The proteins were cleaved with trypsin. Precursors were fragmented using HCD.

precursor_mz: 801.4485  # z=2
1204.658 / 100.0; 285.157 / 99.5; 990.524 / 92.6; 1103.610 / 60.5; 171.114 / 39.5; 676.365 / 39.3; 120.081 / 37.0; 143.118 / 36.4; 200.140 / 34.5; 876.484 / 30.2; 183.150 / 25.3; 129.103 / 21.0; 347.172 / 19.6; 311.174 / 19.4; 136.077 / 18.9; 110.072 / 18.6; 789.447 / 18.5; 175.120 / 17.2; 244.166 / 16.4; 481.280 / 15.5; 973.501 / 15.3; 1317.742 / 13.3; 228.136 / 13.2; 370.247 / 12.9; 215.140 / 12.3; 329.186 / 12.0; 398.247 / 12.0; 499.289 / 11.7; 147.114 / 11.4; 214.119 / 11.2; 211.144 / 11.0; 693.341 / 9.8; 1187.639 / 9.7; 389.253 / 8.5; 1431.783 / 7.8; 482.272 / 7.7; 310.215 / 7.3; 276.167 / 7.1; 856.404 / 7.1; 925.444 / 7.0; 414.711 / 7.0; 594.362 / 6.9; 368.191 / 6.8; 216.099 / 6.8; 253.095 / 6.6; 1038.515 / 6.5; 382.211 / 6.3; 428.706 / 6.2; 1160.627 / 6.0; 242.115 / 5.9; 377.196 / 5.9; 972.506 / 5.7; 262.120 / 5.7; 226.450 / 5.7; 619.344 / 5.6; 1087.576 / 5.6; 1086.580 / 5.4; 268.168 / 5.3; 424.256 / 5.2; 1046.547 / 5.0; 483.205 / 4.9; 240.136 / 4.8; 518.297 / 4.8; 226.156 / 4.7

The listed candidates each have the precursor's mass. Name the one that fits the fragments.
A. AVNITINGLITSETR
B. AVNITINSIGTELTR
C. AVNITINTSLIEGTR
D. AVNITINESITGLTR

Select B (AVNITINSIGTELTR). The matched b and y ions number 12 for A, 16 for B, 12 for C and 13 for D.

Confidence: high, 99%
Matched peaks: y11 1204.658, b3 285.157, y9 990.524, y10 1103.610, b2 171.114, y6 676.365, a2 143.118, int NI-CO 200.140, y8 876.484, int NIT-H2O 311.174, y7 789.447, y1 175.120, b5-H2O 481.280, y9-NH3 973.501, y12 1317.742, int NI 228.136, int IT 215.140, int NIT 329.186, b5 499.289, int VN 214.119, y11-NH3 1187.639, y3 389.253, y13 1431.783, y2 276.167, b6-H2O 594.362, y5 619.344, y10-NH3 iso1 1087.576, y10-NH3 1086.580, y4 518.297